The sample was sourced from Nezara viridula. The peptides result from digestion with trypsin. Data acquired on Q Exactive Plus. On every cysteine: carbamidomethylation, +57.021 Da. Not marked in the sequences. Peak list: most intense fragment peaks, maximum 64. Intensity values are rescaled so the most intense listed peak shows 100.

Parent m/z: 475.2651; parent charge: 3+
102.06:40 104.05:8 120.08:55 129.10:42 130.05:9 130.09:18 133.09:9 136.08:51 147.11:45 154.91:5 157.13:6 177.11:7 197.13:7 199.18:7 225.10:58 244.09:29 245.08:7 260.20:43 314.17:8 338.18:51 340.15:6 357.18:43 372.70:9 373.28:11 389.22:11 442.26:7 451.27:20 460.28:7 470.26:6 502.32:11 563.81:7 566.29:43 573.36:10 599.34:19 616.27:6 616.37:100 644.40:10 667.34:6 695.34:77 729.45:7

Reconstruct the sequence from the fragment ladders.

The precursor has m/z 475.2651 and charge 3+, which gives a neutral mass of 1422.773 Da.

The y ladder begins at 19.018 (water plus a proton) and is read from the C-terminus:
y1 147.11: +128.09 = K
y2 260.20: +113.09 = L/I
y3 373.28: +113.08 = L/I
y4 502.32: +129.04 = E
y5 616.37: +114.05 = N
y6 729.45: +113.08 = L/I
From the last y ion to the whole peptide (MH+): 694.33 = an unresolved gap

Beginning at a proton (1.007), read the b ions from the N-terminus:
b2 225.10: +224.09 = maybe H + S; order not shown
b3 338.18: +113.08 = L/I
b4 451.27: +113.09 = L/I
b5 566.29: +115.02 = D
b6 695.34: +129.05 = E

From these steps alone: <gap 224.09>LLDELNELLK. L is written for L/I.

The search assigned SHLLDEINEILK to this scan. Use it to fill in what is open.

SH accounts for the 224.09 gap (calc. 224.091).
Its calculated mass is 1422.772 Da, and the precursor gives 1422.773.

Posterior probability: 0.99
Fragment ions:
147.11	y1
260.20	y2
373.28	y3
502.32	y4
616.37	y5
729.45	y6
225.10	b2
338.18	b3
451.27	b4
566.29	b5
695.34	b6
129.10	y1-18
130.09	y1-17
599.34	y5-17
667.34	a6
244.09	internal-NE
245.08	internal-DE
357.18	internal-EIN
470.26	internal-INEI
102.06	imm E